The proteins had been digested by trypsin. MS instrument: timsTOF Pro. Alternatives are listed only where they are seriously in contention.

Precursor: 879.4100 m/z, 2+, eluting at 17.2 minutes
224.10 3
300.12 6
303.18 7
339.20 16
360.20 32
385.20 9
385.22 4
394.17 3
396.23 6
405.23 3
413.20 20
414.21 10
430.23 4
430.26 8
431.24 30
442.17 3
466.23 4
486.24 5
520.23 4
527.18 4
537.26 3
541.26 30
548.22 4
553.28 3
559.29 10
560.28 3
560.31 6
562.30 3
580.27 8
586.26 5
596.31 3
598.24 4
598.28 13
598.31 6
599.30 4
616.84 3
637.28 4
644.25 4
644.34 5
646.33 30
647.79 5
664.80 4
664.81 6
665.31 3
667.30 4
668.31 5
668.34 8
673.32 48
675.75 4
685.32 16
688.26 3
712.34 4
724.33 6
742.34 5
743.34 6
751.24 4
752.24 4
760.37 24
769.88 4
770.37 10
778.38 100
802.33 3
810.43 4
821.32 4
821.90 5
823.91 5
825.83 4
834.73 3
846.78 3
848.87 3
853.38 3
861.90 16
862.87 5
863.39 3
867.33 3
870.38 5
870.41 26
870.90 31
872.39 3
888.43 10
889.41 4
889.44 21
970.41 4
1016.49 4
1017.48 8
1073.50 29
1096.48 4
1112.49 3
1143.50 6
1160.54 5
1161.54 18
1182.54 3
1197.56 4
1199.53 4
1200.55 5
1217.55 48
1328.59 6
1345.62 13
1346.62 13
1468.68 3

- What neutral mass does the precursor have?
  Neutral mass: 1756.805 Da; formula: (m/z − 1.00728) × 2.

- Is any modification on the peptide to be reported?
  The answer is no.

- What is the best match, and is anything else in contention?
  DSPLQGSGQQNSQAGQR
Confidence: secure
Close rivals: none found

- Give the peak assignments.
  300.12 is b3, 303.18 is y2, 339.20 is internal PLQ, 360.20 is y3, 396.23 is internal PLQG, 413.20 is b4, 414.21 is y4-NH3, 431.24 is y4, 537.26 is y10²⁺, 541.26 is b5, 559.29 is y5, 580.27 is b6-H2O, 598.28 is b6, 646.33 is y6, 664.80 is y13-NH3²⁺, 667.30 is b7-H2O, 673.32 is y13²⁺, 685.32 is b7, 724.33 is b8-H2O, 742.34 is b8, 743.34 is y7-NH3, 760.37 is y7, 769.88 is y15-NH3²⁺, 778.38 is y15²⁺, 821.90 is y16²⁺, 853.38 is b9-NH3, 870.41 is precursor-H2O²⁺, 870.90 is precursor-NH3²⁺, 888.43 is y8, 1016.49 is y9, 1073.50 is y10, 1112.49 is b11, 1143.50 is y11-NH3, 1160.54 is y11, 1199.53 is b12, 1200.55 is y12-NH3, 1217.55 is y12, 1328.59 is y13-NH3, 1345.62 is y13, 1346.62 is y13 M+1

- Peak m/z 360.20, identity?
  The signal at m/z 360.20 is annotated y3: the last 3 residues (GQR), charge 1+.

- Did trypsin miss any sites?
  The peptide contains none.

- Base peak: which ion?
  mz=778.38; ion=y15²⁺; description=the last 15 residues (PLQGSGQQNSQAGQR), charge 2+

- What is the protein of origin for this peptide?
  Mitogen-activated protein kinase kinase kinase kinase 4 (MAP4K4, O95819), residues 638 to 654.